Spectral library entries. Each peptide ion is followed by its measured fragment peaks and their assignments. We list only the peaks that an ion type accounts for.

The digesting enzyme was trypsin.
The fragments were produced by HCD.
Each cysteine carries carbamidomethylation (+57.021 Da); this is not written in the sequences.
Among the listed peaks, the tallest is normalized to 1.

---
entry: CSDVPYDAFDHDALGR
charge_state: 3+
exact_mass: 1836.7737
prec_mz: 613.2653
ms2:
  1279.572: 0.130  # y11
  1116.505: 0.316  # y10
  1001.479: 0.212  # y9
  930.440: 0.251  # y8
  783.376: 0.279  # y7
  709.286: 0.059  # int. PYDAFD
  688.815: 0.725  # y12²⁺
  679.812: 0.090  # y12-H2O²⁺
  668.347: 0.465  # y6
  640.289: 0.203  # y11²⁺
  558.755: 0.162  # y10²⁺
  531.289: 0.217  # y5
  501.243: 0.147  # y9²⁺
  462.168: 0.070  # b4
  447.188: 0.157  # int. PYDA
  434.172: 0.180  # a4
  416.262: 0.321  # y4
  376.150: 0.412  # int. PYD
  363.097: 0.915  # b3
  345.223: 0.081  # y3
  345.086: 0.402  # b3-H2O
  334.677: 0.056  # y6²⁺
  302.135: 0.245  # int. SDV
  300.155: 0.073  # int. DAL
  284.124: 1.000  # int. SDV-H2O
  248.070: 0.285  # b2
  232.140: 0.122  # y2
  230.059: 0.099  # b2-H2O
  220.075: 0.264  # a2
  175.119: 0.110  # y1
  136.076: 0.177  # Imm-Y
  133.043: 0.387  # a1
Assignment confidence: very strong

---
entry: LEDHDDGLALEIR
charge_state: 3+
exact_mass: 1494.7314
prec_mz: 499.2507
ms2:
  1001.520: 0.082  # y9
  966.420: 0.097  # b9
  895.376: 0.228  # b8
  886.492: 0.049  # y8
  877.365: 0.057  # b8-H2O
  867.386: 0.124  # a8
  782.296: 0.615  # b7
  771.465: 0.051  # y7
  764.275: 0.110  # b7-H2O
  725.279: 0.058  # b6
  707.266: 0.053  # b6-H2O
  610.247: 0.068  # b5
  601.367: 0.858  # y5
  530.331: 0.784  # y4
  495.219: 0.051  # b4
  417.246: 0.761  # y3
  399.234: 0.106  # y3-H2O
  368.120: 0.112  # int. DHD
  330.167: 0.111  # a3
  314.172: 0.069  # int. ALE
  288.203: 1.000  # y2
  286.141: 0.055  # int. DGL
  271.177: 0.130  # y2-NH3
  265.668: 0.073  # y4²⁺
  253.093: 0.156  # int. DH
  243.134: 0.318  # b2
  242.150: 0.060  # int. GLA
  225.123: 0.047  # b2-H2O
  225.098: 0.066  # int. DH-CO
  215.139: 0.461  # a2
  185.129: 0.147  # int. LA
  175.119: 0.439  # y1
  158.093: 0.134  # y1-NH3
  157.134: 0.364  # int. LA-CO
  110.072: 0.307  # Imm-H
Assignment confidence: very strong

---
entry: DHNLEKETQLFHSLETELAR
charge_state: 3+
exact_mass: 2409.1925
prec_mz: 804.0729
ms2:
  1355.651: 0.072  # b11
  1338.645: 0.078  # b11-NH3
  1208.571: 0.087  # b10
  1202.624: 0.282  # y10
  1079.570: 0.217  # y18²⁺
  1071.053: 0.076  # y18-NH3²⁺
  1055.545: 0.549  # y9
  1022.538: 0.156  # y17²⁺
  966.492: 0.189  # y16²⁺ M+1
  965.991: 0.137  # y16²⁺
  957.486: 0.118  # y16-NH3²⁺
  918.491: 0.884  # y8
  901.472: 0.225  # y15²⁺
  837.920: 0.103  # b14-H2O²⁺
  831.460: 0.332  # y7
  798.409: 0.227  # prec-NH3³⁺
  798.063: 0.135  # prec-H2O³⁺
  772.897: 0.102  # y13²⁺
  766.059: 0.193  # y19³⁺ M+1
  765.729: 0.107  # y19³⁺
  746.861: 0.077  # b12²⁺
  718.384: 0.170  # y6
  609.261: 0.165  # b5
  589.328: 0.219  # y5
  528.277: 0.280  # y9²⁺
  519.271: 0.112  # y9-H2O²⁺
  480.221: 0.134  # b4
  367.136: 0.386  # b3
  359.239: 0.090  # y3
  349.125: 0.112  # b3-H2O
  258.145: 0.095  # int. EK
  253.093: 1.000  # b2
  252.109: 0.113  # int. HN
  235.083: 0.079  # b2-H2O
  228.134: 0.138  # int. NL
  225.098: 0.170  # a2
  201.123: 0.169  # int. SL
  175.119: 0.219  # y1
  173.129: 0.076  # int. SL-CO
Assignment confidence: very strong

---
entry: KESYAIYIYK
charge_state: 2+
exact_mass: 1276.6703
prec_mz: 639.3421
ms2:
  1149.584: 0.063  # y9
  1020.538: 0.105  # y8
  968.505: 0.051  # b8
  933.509: 0.032  # y7
  855.427: 0.090  # b7
  770.446: 0.036  # y6
  692.362: 0.083  # b6
  675.340: 0.022  # b6-NH3
  664.369: 0.023  # a6
  630.835: 0.035  # prec-NH3²⁺
  586.324: 0.098  # y4
  579.281: 0.023  # b5
  562.253: 0.021  # b5-NH3
  511.257: 0.022  # int. YAIY
  451.182: 0.028  # int. ESYA
  435.224: 0.064  # int. SYAI
  423.260: 0.071  # y3
  380.149: 0.020  # int. ESY
  362.135: 0.021  # int. ESY-H2O
  348.192: 0.052  # int. YAI
  345.178: 0.021  # b3
  322.141: 0.062  # int. SYA
  310.176: 0.296  # y2
  292.166: 0.044  # y2-H2O
  277.155: 0.061  # int. IY
  258.145: 0.083  # b2
  249.159: 0.050  # int. IY-CO
  241.118: 0.035  # b2-NH3
  240.135: 0.148  # b2-H2O
  147.113: 0.255  # y1
  136.076: 1.000  # Imm-Y
  130.087: 0.138  # y1-NH3
  129.103: 0.761  # y1-H2O
  101.108: 0.051  # a1
Assignment confidence: very strong